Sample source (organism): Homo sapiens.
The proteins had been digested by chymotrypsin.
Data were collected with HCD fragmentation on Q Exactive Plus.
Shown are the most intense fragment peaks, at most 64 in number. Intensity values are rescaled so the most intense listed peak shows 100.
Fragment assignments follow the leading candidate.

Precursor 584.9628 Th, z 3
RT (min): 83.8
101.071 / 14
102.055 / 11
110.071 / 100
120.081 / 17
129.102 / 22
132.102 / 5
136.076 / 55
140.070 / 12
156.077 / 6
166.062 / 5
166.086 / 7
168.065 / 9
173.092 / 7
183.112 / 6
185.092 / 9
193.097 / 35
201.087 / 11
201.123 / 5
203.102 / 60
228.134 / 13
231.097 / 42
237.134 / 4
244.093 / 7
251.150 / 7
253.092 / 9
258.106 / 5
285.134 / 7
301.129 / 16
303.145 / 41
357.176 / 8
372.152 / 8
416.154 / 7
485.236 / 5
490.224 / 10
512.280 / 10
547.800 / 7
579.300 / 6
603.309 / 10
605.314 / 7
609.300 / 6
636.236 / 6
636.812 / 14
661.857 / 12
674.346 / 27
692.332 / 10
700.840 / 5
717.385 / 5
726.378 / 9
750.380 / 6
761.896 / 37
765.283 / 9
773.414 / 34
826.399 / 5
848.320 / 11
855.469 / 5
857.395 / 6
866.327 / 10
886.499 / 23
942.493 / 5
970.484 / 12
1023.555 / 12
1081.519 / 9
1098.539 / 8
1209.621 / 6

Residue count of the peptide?
Number of residues: 16.

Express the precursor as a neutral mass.
1751.867 Da. Working: subtract the proton mass 1.00728 from the m/z, then multiply by 3.

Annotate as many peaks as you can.
102.055 E immonium
110.071 H immonium
173.092 EA-CO internal
201.087 EA internal
203.102 a2
231.097 b2
251.150 HL internal
490.224 y4
512.280 y9(2+)
547.800 y10(2+)
603.309 y5
605.314 y11(2+)
661.857 y12(2+)
674.346 y6
726.378 y13(2+)
761.896 y14(2+)
773.414 y7
886.499 y8
1023.555 y9
1209.621 y11

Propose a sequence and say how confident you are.
TEAEIDAHLVALAERD (99%)